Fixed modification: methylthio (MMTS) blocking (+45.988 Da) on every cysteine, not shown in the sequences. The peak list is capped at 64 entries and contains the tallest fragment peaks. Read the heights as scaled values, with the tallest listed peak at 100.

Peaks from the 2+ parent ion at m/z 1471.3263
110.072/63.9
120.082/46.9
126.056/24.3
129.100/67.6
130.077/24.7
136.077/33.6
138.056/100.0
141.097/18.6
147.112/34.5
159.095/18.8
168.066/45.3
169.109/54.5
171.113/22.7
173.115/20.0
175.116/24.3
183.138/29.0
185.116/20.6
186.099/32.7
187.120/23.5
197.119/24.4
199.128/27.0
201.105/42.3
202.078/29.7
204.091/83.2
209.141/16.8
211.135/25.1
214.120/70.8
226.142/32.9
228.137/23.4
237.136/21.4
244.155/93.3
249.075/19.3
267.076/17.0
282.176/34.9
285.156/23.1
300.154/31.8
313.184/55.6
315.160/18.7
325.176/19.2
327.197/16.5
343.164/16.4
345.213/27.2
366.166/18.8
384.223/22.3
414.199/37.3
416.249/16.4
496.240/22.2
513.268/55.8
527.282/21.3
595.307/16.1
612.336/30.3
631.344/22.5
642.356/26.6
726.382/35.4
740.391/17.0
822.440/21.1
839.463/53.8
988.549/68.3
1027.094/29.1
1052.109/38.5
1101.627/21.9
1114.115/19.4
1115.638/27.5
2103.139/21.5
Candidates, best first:
1) VNVAEVNLPVVGGHAGITILPLFSQATPK (0.90)
Modifications: none | Formula: C135H221N35O38 | Error: -1.9 ppm | Explained intensity: 41% | Bonds covered: 13 of 28 | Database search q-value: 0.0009 | Measured neutral mass: 2940.638 Da | Stretches of unproven order: V1-N2, P9-I19, P21-F23, S24-Q25, T27-P28
Fragment ions:
147.11 y(1)+
345.21 y(3)+
416.25 y(4)+
631.34 y(6)+
988.55 y(9)+
1101.63 y(10)+
1052.11 y(21)++
214.12 b(2)+
313.18 b(3)+
384.22 b(4)+
513.27 b(5)+
612.34 b(6)+
726.38 b(7)+
839.46 b(8)+
327.20 y(3)-H2O+
527.28 y(5)-NH3+
496.24 b(5)-NH3+
595.31 b(6)-NH3+
822.44 b(8)-NH3+
285.16 NVA internal
300.15 VAE internal
343.16 EVN internal
414.20 NVAE internal
110.07 immonium H
120.08 immonium F

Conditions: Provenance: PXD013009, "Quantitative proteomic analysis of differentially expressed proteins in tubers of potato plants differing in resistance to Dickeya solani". Taxonomy: Solanum tuberosum. Recorded for this sample: material: tuber tissue. The digest was prepared with trypsin. Data acquired on Q Exactive.